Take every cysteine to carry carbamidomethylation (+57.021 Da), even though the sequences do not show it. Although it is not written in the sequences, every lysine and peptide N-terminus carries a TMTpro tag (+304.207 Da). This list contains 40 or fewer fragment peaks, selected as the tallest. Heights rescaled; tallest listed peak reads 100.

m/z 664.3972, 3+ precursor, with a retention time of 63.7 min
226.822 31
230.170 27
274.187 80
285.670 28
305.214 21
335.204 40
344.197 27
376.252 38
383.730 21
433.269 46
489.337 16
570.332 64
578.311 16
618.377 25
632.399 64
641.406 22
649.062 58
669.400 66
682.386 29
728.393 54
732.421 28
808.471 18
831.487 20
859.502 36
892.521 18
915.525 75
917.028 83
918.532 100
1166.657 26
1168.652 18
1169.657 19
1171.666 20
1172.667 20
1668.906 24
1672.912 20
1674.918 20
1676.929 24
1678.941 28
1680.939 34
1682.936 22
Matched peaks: {"274.187": "y2+", "728.393": "y6+", "808.471": "y11++", "376.252": "b1+", "489.337": "b2+", "618.377": "b3+", "732.421": "b4+", "831.487": "b5+", "632.399": "b6++", "859.502": "b10++", "305.214": "tag ion"}
Rank 1: ALENVKPS(fo)IEVR
How sure: 85%
Also possible: nothing close
Molecular formula: C76[13C]14H153N19[15N]4O26 | Precursor mass error: -0.5 ppm | Matched intensity: 28% | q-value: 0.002 | Taxon: Bdellovibrio bacteriovorus | Order not fixed by the main ion series: P7-E10, V11-R12

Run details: Protease: trypsin. Analysis was carried out on Orbitrap Fusion Lumos.